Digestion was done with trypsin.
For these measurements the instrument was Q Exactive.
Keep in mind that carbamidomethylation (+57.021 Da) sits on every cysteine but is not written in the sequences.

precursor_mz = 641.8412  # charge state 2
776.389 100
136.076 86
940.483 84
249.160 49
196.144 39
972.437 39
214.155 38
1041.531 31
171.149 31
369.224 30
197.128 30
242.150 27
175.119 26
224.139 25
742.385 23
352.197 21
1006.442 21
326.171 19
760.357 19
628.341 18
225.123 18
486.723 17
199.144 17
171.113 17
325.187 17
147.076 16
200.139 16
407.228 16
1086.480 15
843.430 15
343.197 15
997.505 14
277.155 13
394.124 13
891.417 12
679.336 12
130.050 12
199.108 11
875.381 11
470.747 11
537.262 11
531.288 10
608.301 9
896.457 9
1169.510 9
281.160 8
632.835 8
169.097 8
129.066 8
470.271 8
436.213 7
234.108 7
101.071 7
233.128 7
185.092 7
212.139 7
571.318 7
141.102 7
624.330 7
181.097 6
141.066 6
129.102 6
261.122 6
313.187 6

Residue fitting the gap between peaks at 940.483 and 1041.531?
The match is threonine (T): gap 101.048, residue mass 101.048.

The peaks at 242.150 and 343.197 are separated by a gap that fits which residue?
Spacing 101.047 -> threonine (T), residue mass 101.048.

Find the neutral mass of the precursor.
1281.668 Da; that is (m/z − 1.00728) times 2.

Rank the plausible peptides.
QLTPTNGTTPPR, 99%

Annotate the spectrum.
101.071 a1 | 175.119 y1 | 214.155 a2 | 224.139 b2-18 | 225.123 b2-17 | 242.150 b2 | 325.187 b3-18 | 326.171 b3-17 | 343.197 b3 | 352.197 y3-17 | 369.224 y3 | 470.271 y4 | 470.747 y9^2 | 571.318 y5 | 628.341 y6 | 632.835 prec-18^2 | 742.385 y7 | 843.430 y8 | 940.483 y9 | 1041.531 y10

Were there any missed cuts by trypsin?
Missed sites: 0.

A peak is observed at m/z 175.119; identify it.
Peak at m/z 175.119, assigned y1: the last residue (R), charge 1+.